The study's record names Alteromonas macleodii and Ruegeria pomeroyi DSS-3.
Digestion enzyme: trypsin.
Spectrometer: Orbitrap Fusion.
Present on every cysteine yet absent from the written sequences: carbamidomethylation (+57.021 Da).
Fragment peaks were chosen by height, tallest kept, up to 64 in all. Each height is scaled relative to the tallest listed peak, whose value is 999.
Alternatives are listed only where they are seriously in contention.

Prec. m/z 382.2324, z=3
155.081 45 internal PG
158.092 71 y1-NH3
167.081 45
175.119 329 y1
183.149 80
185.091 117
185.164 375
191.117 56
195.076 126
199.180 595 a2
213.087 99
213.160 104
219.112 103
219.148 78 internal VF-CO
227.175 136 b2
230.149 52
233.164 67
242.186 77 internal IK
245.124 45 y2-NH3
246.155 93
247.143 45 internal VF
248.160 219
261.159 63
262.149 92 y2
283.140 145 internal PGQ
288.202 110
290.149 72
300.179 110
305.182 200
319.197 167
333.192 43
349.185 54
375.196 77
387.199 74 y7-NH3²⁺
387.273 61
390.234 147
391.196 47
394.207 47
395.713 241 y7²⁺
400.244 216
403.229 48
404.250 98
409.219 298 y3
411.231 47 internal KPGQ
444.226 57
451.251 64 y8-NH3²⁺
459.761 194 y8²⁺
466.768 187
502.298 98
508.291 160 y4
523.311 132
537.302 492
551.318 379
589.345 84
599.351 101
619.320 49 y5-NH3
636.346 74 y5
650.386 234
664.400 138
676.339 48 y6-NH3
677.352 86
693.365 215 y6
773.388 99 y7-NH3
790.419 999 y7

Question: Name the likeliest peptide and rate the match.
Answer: IIKPGQVFSR
Match confidence: 99%